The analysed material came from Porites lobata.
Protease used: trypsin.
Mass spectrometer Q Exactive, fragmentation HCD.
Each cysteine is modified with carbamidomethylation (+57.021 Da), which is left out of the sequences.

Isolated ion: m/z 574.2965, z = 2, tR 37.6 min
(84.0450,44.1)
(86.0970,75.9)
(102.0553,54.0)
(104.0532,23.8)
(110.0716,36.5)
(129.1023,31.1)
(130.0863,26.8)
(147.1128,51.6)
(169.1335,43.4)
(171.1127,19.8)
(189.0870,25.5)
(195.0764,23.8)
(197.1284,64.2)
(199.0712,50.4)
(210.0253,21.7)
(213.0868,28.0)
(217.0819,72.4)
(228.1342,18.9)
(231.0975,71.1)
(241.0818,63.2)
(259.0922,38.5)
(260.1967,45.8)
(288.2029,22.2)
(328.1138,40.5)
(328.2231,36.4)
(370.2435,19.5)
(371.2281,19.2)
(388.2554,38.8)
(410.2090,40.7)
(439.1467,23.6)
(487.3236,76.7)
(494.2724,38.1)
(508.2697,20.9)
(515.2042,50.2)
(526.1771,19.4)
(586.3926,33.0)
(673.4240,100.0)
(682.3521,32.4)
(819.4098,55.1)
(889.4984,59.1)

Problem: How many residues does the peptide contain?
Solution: It contains 10 residues.

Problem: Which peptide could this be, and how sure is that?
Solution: EESESVVQLK
Match confidence: confident

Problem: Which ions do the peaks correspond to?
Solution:
immonium E-H2O	84.0450
immonium L/I	86.0970
a1	102.0553
y1-H2O	129.1023
y1-NH3	130.0863
y1	147.1128
internal ES-CO	189.0870
internal ES-H2O	199.0712
internal ES	217.0819
internal VQ	228.1342
a2	231.0975
b2-H2O	241.0818
b2	259.0922
y2	260.1967
b3-H2O	328.1138
y3-H2O	370.2435
y3-NH3	371.2281
y3	388.2554
y4	487.3236
y5	586.3926
y6	673.4240
y8	889.4984

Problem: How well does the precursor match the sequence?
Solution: The error is +1.4 ppm, given a calculated m/z of 574.2957.

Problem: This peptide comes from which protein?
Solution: Serine/threonine-protein phosphatase (PLOB_00002009, A0ABN8Q480), residues 411 to 420.